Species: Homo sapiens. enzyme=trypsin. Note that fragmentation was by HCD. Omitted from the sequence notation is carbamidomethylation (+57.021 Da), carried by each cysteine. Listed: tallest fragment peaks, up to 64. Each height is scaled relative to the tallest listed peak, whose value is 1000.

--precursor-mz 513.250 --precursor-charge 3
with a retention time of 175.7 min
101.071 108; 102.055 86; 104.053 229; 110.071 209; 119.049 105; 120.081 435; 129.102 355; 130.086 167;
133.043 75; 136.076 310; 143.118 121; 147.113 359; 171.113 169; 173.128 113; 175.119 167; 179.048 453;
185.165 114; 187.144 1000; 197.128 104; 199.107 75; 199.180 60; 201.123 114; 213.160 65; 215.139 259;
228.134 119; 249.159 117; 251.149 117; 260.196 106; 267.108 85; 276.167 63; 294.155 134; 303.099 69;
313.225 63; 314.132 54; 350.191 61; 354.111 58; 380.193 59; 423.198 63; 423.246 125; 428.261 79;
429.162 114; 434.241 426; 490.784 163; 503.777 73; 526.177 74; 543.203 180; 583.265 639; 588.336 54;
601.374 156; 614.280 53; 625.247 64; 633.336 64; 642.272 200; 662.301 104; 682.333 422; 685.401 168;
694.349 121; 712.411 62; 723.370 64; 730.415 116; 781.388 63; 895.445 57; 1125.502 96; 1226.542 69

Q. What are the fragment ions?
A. [(175.119, "y1 +R"), (276.167, "y2 +T"), (583.265, "y4 +CF"), (682.333, "y5 +V"), (895.445, "y7 +NV"), (1125.502, "y9 +DD"), (1226.542, "y10 +T"), (662.301, "y11++ +P"), (215.139, "b2 +TI"), (197.128, "b2-H2O"), (187.144, "a2"), (314.132, "internal PTD"), (429.162, "internal PTDD"), (543.203, "internal PTDDN"), (642.272, "internal PTDDNV"), (120.081, "F immonium"), (133.043, "C(cam) immonium")]

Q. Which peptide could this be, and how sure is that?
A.
1) TIPTDDNVVCFTR [secure, 99%]

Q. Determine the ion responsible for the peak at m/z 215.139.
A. At m/z 215.139: b2, corresponding to the first 2 residues (TI), charge 1+.

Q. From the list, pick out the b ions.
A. b2.

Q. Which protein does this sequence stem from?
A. Retinaldehyde dehydrogenase 3 (ALDH1A3, P47895), residues 155 to 167.

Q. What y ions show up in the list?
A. y1, y2, y4, y5, y7, y9, y10 and y11.